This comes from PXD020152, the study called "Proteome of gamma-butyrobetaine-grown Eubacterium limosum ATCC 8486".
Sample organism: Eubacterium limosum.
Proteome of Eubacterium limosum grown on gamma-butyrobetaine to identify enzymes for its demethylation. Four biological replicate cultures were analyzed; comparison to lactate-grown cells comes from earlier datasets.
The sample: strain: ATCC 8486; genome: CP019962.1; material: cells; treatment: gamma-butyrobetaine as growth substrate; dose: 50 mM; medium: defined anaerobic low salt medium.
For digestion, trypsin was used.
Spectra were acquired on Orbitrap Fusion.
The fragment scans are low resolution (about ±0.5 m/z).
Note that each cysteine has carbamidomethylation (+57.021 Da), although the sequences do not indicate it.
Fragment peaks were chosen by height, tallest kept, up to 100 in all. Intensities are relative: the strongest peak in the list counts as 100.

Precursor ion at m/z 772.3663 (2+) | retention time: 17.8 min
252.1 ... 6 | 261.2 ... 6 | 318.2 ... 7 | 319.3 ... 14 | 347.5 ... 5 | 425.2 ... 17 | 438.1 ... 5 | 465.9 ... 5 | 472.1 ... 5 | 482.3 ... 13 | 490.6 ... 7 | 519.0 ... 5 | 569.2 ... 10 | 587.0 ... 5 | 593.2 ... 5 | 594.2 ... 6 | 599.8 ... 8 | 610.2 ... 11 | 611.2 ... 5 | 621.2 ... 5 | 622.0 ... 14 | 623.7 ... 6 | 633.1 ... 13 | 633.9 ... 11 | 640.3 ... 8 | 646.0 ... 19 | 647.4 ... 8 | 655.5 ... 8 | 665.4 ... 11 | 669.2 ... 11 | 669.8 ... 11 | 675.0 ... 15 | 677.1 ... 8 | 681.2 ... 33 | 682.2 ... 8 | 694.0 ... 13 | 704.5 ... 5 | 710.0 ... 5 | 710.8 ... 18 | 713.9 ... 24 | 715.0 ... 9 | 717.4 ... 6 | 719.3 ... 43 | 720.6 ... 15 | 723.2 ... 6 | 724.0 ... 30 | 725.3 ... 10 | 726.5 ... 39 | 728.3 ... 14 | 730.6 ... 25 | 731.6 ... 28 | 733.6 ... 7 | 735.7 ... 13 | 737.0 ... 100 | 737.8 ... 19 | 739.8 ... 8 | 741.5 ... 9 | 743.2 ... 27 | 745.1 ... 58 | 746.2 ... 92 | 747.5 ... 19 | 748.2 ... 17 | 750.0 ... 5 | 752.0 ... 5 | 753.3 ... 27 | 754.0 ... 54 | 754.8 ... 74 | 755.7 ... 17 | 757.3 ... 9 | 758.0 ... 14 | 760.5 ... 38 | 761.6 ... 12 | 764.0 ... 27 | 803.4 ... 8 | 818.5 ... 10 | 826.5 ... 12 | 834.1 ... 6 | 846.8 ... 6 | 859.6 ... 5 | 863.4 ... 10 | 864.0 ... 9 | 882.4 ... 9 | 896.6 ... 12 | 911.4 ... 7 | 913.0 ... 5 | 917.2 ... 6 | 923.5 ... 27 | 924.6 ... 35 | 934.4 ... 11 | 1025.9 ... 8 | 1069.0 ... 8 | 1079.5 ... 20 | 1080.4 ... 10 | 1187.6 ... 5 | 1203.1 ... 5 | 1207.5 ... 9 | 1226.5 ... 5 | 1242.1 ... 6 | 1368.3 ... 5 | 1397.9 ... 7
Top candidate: MEGFGVELAQGSYR (0.90)
Modifications: none | Molecular formula: C67H102N18O22S | Monoisotopic mass: 1542.7137 Da | Mass error: +2.8 ppm | Backbone bonds with an ion: 8 of 13 | Precursor neutral mass: 1542.718 Da
Peak annotations: [(681.2, "y6"), (923.5, "y8"), (1079.5, "y10"), (425.2, "y3"), (482.3, "y4"), (610.2, "y5"), (934.4, "b9"), (863.4, "b8"), (1080.4, "y10 13C"), (682.2, "y6 13C"), (318.2, "b3"), (261.2, "b2"), (611.2, "y5 13C"), (621.2, "b6"), (1226.5, "y11")]